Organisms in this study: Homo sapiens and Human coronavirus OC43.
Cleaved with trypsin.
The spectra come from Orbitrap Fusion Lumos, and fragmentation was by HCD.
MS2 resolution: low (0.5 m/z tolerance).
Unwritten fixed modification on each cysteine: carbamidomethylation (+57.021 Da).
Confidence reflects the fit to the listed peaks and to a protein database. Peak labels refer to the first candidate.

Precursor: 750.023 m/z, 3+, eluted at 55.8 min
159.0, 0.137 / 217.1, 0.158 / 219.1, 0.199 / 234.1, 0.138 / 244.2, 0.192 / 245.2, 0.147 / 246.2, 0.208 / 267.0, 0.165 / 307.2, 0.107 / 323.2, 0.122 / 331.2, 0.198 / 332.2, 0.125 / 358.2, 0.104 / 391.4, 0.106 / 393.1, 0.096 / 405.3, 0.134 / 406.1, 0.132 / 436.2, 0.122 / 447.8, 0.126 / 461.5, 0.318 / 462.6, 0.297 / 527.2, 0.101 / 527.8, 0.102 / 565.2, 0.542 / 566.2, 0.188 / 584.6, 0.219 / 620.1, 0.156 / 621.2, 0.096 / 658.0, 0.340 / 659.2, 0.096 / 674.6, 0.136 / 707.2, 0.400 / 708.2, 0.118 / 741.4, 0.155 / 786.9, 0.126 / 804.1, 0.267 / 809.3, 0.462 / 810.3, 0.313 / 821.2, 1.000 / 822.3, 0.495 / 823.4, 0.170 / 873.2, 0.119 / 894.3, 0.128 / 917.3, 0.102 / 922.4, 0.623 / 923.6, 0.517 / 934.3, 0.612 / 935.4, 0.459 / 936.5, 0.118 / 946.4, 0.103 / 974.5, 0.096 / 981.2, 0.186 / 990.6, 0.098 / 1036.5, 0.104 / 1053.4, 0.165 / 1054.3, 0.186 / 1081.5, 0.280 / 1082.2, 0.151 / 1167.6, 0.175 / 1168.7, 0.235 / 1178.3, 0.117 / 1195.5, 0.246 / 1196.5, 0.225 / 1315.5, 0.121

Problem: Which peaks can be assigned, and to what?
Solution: 244.2 y2 | 331.2 y3 | 620.1 y5 | 707.2 y6 | 821.2 y7 | 934.3 y8 | 1081.5 y9 | 1195.5 y10 | 323.2 b3 | 436.2 b4 | 565.2 b5 | 809.3 b7 | 405.3 b7^2+ | 922.4 b8 | 1053.4 b9 | 527.2 b9^2+ | 1167.6 b10 | 584.6 b10^2+ | 658.0 b11^2+ | 566.2 b5 isotope | 708.2 y6 isotope | 810.3 b7 isotope | 822.3 y7 isotope | 935.4 y8 isotope | 1196.5 y10 isotope

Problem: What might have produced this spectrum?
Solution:
#1 GQHLEPFIMNFINSCESPK (prob. 99%)

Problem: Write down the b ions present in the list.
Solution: b3, b4, b5, b7, b8, b9, b10 and b11.